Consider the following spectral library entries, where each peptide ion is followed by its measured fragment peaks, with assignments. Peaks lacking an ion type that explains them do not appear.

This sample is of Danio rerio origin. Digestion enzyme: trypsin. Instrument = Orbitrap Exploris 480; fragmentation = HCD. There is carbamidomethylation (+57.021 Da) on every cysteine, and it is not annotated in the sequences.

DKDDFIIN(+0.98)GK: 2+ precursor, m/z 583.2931
-----
- m/z:129.1023 I:100 assignment:y1-H2O
- m/z:319.1619 I:78 assignment:y3
- m/z:204.1346 I:58 assignment:y2
- m/z:922.4515 I:44 assignment:y8
- m/z:432.2464 I:35 assignment:y4
- m/z:226.1187 I:29 assignment:b2-H2O
- m/z:378.1304 I:23 assignment:int. DDF
- m/z:491.2158 I:19 assignment:int. DDFI
- m/z:692.3992 I:17 assignment:y6
- m/z:734.3357 I:17 assignment:b6
- m/z:807.4286 I:16 assignment:y7
- m/z:147.1129 I:16 assignment:y1
- m/z:120.0808 I:15 assignment:imm. F
- m/z:359.1570 I:14 assignment:b3
- m/z:525.7766 I:13 assignment:y9^2+
- m/z:474.1821 I:13 assignment:b4
- m/z:244.1306 I:13 assignment:b2
- m/z:621.2518 I:12 assignment:b5
- m/z:545.3284 I:11 assignment:y5
- m/z:301.1513 I:11 assignment:y3-H2O
- m/z:130.0864 I:10 assignment:y1-NH3
- m/z:414.2361 I:10 assignment:y4-H2O
- m/z:706.3418 I:10 assignment:a6
- m/z:904.4417 I:9 assignment:y8-H2O
- m/z:847.4133 I:9 assignment:b7
- m/z:574.2866 I:7 assignment:p-H2O^2+
- m/z:187.1085 I:7 assignment:y2-NH3
- m/z:341.1479 I:6 assignment:b3-H2O
-----
Conf.: 99%

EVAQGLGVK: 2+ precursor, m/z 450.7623
-----
- m/z:672.4078 I:100 assignment:y7
- m/z:201.1241 I:93 assignment:a2
- m/z:473.3091 I:83 assignment:y5
- m/z:129.1024 I:69 assignment:y1-H2O
- m/z:584.3417 I:47 assignment:y6-NH3
- m/z:147.1130 I:44 assignment:y1
- m/z:272.1618 I:31 assignment:a3
- m/z:601.3723 I:29 assignment:y6
- m/z:130.0867 I:25 assignment:y1-NH3
- m/z:303.2042 I:19 assignment:y3
-----
Conf.: 99%

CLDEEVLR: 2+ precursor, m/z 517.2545
-----
- m/z:760.3837 I:100 assignment:y6
- m/z:246.1275 I:82 assignment:a2
- m/z:645.3591 I:27 assignment:y5
- m/z:133.0431 I:24 assignment:a1
- m/z:175.1192 I:16 assignment:y1
- m/z:873.4707 I:16 assignment:y7
- m/z:387.2728 I:10 assignment:y3
- m/z:274.1228 I:9 assignment:b2
- m/z:508.2464 I:8 assignment:p-H2O^2+
-----
Conf.: 99%

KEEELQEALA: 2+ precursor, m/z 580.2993
-----
- m/z:957.4534 I:100 assignment:b8
- m/z:886.4131 I:83 assignment:b7
- m/z:629.3142 I:44 assignment:b5
- m/z:757.3763 I:43 assignment:b6
- m/z:203.1393 I:40 assignment:y2
- m/z:443.7110 I:21 assignment:b7^2+
- m/z:379.1906 I:16 assignment:b6^2+
- m/z:940.4333 I:15 assignment:b8-NH3
- m/z:516.2327 I:13 assignment:b4
- m/z:185.1287 I:12 assignment:y2-H2O
-----
Conf.: 99%